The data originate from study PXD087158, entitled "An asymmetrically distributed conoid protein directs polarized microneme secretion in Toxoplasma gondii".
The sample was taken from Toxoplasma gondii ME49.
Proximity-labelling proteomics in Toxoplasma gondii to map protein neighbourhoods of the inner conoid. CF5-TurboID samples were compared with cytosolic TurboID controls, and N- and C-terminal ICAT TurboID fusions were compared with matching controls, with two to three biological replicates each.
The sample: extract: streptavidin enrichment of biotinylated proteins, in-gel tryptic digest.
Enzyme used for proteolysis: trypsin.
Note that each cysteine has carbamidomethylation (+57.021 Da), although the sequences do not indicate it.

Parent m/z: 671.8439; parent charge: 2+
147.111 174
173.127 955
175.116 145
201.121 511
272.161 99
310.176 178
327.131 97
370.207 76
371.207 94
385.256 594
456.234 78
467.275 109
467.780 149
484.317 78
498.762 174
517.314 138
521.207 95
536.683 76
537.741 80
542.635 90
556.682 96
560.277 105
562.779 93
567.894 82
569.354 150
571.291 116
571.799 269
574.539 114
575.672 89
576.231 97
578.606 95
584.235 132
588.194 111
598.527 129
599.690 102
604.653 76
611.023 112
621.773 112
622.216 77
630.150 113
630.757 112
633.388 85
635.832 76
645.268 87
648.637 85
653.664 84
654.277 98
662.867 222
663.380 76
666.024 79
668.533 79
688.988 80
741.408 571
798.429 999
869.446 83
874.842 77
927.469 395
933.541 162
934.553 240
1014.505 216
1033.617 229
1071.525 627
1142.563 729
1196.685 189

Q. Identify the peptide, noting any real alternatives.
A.
1) SIAGSEGPCVPLR (prob. 0.99)

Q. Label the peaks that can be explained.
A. 173.127 = a2; 175.116 = y1; 201.121 = b2; 272.161 = b3; 371.207 = y6²⁺; 385.256 = y3; 562.779 = y11-H2O²⁺; 741.408 = y6; 798.429 = y7; 927.469 = y8; 1014.505 = y9; 1071.525 = y10; 1142.563 = y11

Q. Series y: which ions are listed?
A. y1, y3, y6, y7, y8, y9, y10 and y11.

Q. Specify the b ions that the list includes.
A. b2 and b3.

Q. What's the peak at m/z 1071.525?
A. m/z 1071.525 is y10: the last 10 residues (GSEGPCVPLR), charge 1+.

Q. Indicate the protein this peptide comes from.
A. Acetyl-coA carboxylase ACC2 (ACC2, S8EUN2), residues 2473 to 2485.